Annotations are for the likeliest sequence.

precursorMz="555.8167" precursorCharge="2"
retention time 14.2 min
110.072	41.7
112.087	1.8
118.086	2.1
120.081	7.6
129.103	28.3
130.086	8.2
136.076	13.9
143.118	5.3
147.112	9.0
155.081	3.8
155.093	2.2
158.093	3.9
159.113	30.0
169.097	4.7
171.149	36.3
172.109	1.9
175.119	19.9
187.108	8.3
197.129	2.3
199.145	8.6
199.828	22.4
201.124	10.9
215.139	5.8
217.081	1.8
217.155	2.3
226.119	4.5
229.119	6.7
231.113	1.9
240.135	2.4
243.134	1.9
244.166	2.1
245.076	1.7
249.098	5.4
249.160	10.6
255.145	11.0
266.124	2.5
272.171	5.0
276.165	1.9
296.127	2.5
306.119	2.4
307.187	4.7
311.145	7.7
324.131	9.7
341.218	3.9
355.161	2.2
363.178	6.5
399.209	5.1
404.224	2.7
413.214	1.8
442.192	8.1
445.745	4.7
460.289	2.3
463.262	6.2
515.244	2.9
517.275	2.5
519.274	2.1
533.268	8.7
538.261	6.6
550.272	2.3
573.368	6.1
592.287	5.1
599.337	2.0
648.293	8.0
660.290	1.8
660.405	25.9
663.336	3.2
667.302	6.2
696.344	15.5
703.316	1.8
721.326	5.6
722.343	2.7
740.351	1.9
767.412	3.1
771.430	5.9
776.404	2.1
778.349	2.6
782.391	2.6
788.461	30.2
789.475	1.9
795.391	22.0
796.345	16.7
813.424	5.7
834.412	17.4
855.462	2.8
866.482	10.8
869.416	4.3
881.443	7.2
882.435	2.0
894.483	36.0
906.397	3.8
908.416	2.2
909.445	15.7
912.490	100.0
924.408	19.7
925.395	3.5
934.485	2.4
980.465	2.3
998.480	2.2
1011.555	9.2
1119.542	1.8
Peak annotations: y1 = 118.086 | y2 = 217.155 | y8 = 855.462 | y9 = 912.490 | y10 = 1011.555 | b2 = 199.145 | b9 = 894.483 | a2 = 171.149 | a9 = 866.482 | int GGQR = 399.209 | R-NH3 immonium = 112.087
Ranked matches:
  VVGGQRPAEVV	high, 98%
Chemical formula: C48H83N15O15
Monoisotopic mass: 1109.6193 Da
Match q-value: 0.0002
Precursor neutral mass: 1109.619 Da
Stretches of unproven order: G4-E9
Further peaks fit a co-eluting peptide: DAHQSLLATR [z=2] - y1 = 175.119 | y2 = 276.165 | b3 = 324.131 | y4 = 460.289 | y5 = 573.368 | y6 = 660.405 | y7 = 788.461

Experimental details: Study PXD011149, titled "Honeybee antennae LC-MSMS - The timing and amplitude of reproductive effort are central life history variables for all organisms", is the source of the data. Organism: Apis mellifera. The study asks why honey bees selected for royal jelly production raise far more queens, focusing on sensory differences in nurse bees. Antennal proteomes of nurse bees from unselected Italian bees and royal jelly bees (3 colonies each) were compared by label-free quantification. Cleavage enzyme: trypsin. Instrument | Q Exactive.